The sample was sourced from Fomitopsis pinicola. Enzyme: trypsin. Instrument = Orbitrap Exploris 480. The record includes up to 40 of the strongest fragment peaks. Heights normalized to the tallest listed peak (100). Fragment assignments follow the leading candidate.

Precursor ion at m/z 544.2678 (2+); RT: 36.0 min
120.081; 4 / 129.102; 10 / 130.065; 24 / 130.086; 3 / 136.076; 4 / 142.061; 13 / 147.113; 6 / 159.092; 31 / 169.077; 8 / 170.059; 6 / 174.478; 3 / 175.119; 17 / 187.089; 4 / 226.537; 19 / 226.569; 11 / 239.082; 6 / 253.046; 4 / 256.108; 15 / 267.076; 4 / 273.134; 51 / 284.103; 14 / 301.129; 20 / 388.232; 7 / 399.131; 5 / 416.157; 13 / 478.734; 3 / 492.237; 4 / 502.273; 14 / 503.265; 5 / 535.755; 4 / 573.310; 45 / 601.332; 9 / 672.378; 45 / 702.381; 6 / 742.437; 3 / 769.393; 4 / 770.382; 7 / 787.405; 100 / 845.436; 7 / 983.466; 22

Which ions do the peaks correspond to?
- y1 +R, 175.12
- y3 +NV, 388.23
- y4 +N, 502.27
- y5 +A, 573.31
- y6 +V, 672.38
- y7 +D, 787.41
- b2 +NW, 301.13
- b3 +D, 416.16
- y7-H2O, 769.39
- y7-NH3, 770.38
- y8-NH3++, 478.73
- b2-NH3, 284.10
- b3-NH3, 399.13
- a2, 273.13
- prec-NH3++, 535.76
- immonium W, 159.09

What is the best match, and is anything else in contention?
{"NWDVANNVR": "99%"}

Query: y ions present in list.
y1, y3, y4, y5, y6 and y7.

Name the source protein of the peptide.
Yeast cell wall synthesis Kre9/Knh1-like N-terminal domain-containing protein (FOMPIDRAFT_1025419, S8DSU7, Fomitopsis schrenkii), residues 63 to 71.

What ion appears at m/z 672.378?
You are looking at y6 at m/z 672.378, which corresponds to the last 6 residues (VANNVR), charge 1+.